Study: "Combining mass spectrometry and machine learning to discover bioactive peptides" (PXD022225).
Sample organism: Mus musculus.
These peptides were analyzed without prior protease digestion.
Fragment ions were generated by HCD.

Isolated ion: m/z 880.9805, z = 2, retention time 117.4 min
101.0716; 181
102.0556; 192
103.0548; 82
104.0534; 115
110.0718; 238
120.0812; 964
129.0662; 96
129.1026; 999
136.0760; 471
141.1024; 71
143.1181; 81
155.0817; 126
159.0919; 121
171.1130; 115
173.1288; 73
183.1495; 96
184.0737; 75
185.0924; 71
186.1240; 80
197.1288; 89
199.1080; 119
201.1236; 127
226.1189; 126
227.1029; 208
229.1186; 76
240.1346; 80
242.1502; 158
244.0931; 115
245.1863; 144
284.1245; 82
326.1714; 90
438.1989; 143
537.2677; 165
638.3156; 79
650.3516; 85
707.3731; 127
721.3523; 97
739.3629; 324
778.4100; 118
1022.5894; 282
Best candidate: QDLGPEVPPENVLGALL (tentative)
Neutral mass: 1759.946 Da
Annotated peaks:
101.0716; 181 "a1"
102.0556; 192 "imm E"
103.0548; 82 "unknown"
104.0534; 115 "unknown"
110.0718; 238 "unknown"
120.0812; 964 "unknown"
129.0662; 96 "unknown"
129.1026; 999 "unknown"
136.0760; 471 "unknown"
141.1024; 71 "unknown"
143.1181; 81 "unknown"
155.0817; 126 "unknown"
159.0919; 121 "unknown"
171.1130; 115 "unknown"
173.1288; 73 "unknown"
183.1495; 96 "unknown"
184.0737; 75 "unknown"
185.0924; 71 "unknown"
186.1240; 80 "unknown"
197.1288; 89 "unknown"
199.1080; 119 "unknown"
201.1236; 127 "unknown"
226.1189; 126 "unknown"
227.1029; 208 "unknown"
229.1186; 76 "unknown"
240.1346; 80 "unknown"
242.1502; 158 "unknown"
244.0931; 115 "b2"
245.1863; 144 "y2"
284.1245; 82 "unknown"
326.1714; 90 "unknown"
438.1989; 143 "unknown"
537.2677; 165 "unknown"
638.3156; 79 "unknown"
650.3516; 85 "unknown"
707.3731; 127 "unknown"
721.3523; 97 "b7-H2O"
739.3629; 324 "b7"
778.4100; 118 "unknown"
1022.5894; 282 "y10"